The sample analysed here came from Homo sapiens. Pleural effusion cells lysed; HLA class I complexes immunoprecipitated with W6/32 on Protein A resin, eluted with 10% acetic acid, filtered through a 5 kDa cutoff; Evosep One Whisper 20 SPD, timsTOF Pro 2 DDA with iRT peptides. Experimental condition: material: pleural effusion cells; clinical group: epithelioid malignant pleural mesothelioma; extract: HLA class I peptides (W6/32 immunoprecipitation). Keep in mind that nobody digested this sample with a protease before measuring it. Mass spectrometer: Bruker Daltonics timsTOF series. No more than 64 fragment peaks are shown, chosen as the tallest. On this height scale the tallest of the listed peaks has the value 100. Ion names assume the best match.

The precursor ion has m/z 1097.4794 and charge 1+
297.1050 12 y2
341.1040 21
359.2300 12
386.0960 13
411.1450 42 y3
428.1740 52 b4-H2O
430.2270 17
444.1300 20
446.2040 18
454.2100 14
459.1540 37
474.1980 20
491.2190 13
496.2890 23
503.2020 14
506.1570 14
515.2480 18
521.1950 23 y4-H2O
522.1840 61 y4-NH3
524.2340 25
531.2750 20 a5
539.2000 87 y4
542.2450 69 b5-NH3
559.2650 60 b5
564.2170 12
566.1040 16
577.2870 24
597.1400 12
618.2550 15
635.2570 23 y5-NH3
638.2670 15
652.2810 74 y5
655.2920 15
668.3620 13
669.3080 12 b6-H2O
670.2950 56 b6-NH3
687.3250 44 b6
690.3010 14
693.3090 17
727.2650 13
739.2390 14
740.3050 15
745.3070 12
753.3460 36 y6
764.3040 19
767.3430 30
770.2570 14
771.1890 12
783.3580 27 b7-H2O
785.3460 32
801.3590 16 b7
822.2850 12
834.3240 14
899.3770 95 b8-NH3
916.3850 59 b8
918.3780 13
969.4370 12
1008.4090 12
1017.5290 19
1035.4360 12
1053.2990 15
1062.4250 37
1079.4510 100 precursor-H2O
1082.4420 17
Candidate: QTDTLQNDY
ID confidence: 90%
Formula: C45H68N12O20; Precursor mass error: +4.4 ppm; Matched intensity: 56%; Bonds covered: 6 of 8; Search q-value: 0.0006; Protein: Protein C-ets-1 (ETS1, P14921); Position in protein: 215-223